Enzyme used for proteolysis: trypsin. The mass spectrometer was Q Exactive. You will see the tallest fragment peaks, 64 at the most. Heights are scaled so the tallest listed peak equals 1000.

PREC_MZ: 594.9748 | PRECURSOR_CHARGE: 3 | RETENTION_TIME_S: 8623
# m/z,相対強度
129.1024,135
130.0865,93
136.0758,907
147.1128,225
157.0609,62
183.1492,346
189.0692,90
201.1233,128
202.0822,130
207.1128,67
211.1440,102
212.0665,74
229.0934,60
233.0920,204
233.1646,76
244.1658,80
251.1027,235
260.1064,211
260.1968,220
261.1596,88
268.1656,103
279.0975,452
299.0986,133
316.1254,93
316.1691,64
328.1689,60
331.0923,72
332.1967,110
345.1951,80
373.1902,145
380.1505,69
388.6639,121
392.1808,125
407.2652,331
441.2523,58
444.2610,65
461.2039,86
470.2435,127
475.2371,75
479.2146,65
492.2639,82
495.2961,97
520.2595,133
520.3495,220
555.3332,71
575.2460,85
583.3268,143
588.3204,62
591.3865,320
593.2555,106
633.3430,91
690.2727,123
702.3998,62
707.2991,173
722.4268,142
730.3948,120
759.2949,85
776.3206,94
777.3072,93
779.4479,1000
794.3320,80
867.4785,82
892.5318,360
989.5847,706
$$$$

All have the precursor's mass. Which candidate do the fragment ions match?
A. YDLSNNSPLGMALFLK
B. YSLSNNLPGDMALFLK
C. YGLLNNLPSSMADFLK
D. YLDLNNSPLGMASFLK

Candidate A. b and y ions matched in the spectrum: 16 for A, 7 for B, 3 for C and 4 for D.

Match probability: 0.99
Fragment annotation: y1 = 147.11, y2 = 260.20, y3 = 407.27, y4 = 520.35, y5 = 591.39, y6 = 722.43, y7 = 779.45, y8 = 892.53, y9 = 989.58, y9²⁺ = 495.30, b2 = 279.10, b3 = 392.18, b4 = 479.21, b5 = 593.26, b6 = 707.30, b7 = 794.33, y1-H2O = 129.10, y1-NH3 = 130.09, b4-H2O = 461.20, b5-H2O = 575.25, b6-NH3 = 690.27, b7-H2O = 776.32, b7-NH3 = 777.31, a2 = 251.10, internal-PL-CO = 183.15, internal-GM = 189.07, internal-LS = 201.12, internal-SN = 202.08, internal-PL = 211.14, internal-NN = 229.09, internal-LF-CO = 233.16, internal-GMA = 260.11, internal-LF = 261.16, internal-PLG = 268.17, internal-SNN = 316.13, internal-MAL = 316.17, internal-ALF = 332.20, internal-LGMA = 373.19, internal-PLGMA = 470.24, internal-PLGMAL = 583.33, imm. Y = 136.08